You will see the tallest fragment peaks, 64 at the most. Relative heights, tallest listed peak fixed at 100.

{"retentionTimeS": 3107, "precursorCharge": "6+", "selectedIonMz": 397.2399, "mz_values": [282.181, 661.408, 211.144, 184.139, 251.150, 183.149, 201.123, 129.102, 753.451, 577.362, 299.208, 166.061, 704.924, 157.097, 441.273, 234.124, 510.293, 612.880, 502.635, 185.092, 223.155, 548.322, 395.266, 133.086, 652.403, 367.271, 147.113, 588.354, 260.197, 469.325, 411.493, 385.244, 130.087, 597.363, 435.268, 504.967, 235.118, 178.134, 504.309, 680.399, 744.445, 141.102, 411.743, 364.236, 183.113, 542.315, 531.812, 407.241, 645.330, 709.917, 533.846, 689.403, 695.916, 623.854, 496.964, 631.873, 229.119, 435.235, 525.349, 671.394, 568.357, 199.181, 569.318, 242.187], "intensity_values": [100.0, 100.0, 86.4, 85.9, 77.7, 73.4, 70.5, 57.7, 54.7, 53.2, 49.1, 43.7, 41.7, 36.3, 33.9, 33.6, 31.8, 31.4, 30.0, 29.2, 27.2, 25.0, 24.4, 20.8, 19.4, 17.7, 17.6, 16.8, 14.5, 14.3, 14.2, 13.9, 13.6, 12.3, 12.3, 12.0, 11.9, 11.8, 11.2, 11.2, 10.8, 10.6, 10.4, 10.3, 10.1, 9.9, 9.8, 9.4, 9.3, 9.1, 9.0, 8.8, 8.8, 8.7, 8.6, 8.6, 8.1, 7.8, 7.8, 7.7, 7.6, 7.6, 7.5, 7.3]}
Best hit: PLAIDLLHPSPASEKRKHKLK
Estimated confidence: 99%
Formula: C108H184N32O28; Error: -0.0 ppm; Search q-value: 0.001; From protein: 40S ribosomal protein S27 (LOC113499356, A0A7E5W4Q2); Position in protein: 2-22; Organism: Trichoplusia ni
Peak labels:
ion	m/z
y1 +K	147.113
y2 +L	260.197
y4 +HK	525.349
y7++ +KRK	469.325
y8++ +E	533.846
y9++ +S	577.362
y9+++	385.244
y10++ +A	612.880
y11++ +P	661.408
y11+++	441.273
y12++ +S	704.924
y13++ +P	753.451
y13+++	502.635
y14+++ +H	548.322
b2 +PL	211.144
b3 +A	282.181
b4 +I	395.266
b5 +D	510.293
y1-H2O	129.102
y1-NH3	130.087
y2-H2O	242.187
y9-H2O++	568.357
y11-H2O++	652.403
y12-H2O++	695.916
y13-H2O++	744.445
a2	183.149
a4	367.271
internal PS-CO	157.097
internal PS	185.092
internal ID-CO	201.123
internal LH-CO	223.155
internal ID	229.119
internal HP	235.118
internal LH	251.150
internal LLH	364.236
internal LHPS	435.235

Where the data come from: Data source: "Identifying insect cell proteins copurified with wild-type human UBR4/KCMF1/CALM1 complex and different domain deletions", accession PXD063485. Taxon: Trichoplusia ni. Sample conditions: strain: High Five cells; material: purified recombinant human UBR4/KCMF1/CALM1 complex with copurified insect proteins; extract: HisTrap affinity and size-exclusion purification. Enzymatic digestion was performed using Asp-N. Recorded with HCD fragmentation (instrument: Orbitrap Exploris 480).